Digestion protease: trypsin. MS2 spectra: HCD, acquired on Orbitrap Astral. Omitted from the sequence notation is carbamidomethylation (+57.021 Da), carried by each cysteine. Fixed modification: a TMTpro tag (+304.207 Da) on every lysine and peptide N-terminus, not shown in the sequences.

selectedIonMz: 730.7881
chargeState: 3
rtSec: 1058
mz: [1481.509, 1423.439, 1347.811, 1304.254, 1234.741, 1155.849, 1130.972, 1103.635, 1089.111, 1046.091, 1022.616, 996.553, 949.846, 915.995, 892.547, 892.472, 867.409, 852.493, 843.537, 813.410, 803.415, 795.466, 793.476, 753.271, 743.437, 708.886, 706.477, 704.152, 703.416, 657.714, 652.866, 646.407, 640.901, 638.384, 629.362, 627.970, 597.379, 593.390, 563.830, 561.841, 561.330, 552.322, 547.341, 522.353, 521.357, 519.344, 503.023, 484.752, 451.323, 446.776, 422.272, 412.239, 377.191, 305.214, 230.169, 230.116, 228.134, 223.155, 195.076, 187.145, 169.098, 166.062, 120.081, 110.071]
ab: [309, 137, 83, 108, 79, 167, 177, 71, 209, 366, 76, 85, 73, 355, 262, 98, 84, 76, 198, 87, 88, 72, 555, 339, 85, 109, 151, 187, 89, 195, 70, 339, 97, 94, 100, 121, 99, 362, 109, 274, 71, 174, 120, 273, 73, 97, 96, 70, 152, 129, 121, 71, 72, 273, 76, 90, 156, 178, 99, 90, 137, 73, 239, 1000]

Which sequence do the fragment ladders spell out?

The precursor at m/z 730.7881, charge 3+, has a neutral mass of 2189.342 Da.

y fragments, read from the C-terminus, starting with one water and one proton (19.018):
y1 451.323: +432.305 = K(+304.21)
y2 522.353: +71.030 = A
y3 593.390: +71.037 = A
y4 706.477: +113.087 = L/I
y5 843.537: +137.060 = H
Last y -> MH+ (whole peptide): 1346.81 = a gap, left open

Start at 1.007 (a proton) and follow the b series from the N-terminus:
b2 547.341: +546.334 = a gap that could be E + L/I, after taking off the terminal +304.21
b3 646.407: +99.066 = V
b4 793.476: +147.069 = F
b5 892.547: +99.071 = V
b? 1234.741: +342.194 = a gap that could be R + W
b? 1347.811: +113.070 = L/I

Together the steps give <546.334>VFV<342.194>LHLAAK, with each open stretch written as its mass. L is written for L/I.

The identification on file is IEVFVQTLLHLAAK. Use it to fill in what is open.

Gap 546.334 -> [TMTpro]-IE (546.334)
Gap 342.194 -> QTL (342.190)
Calculated mass 2189.343 Da; observed 2189.342 Da.

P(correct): 0.99
Assigned peaks: 110.07: imm. H | 120.08: imm. F | 305.21: tag ion | 422.27: y5++ | 451.32: y1 | 519.34: a2 | 522.35: y2 | 547.34: b2 | 593.39: y3 | 640.90: y9-H2O++ | 646.41: b3 | 706.48: y4 | 793.48: b4 | 843.54: y5 | 892.55: b5 | 1103.64: b7-H2O | 1234.74: b8 | 1347.81: b9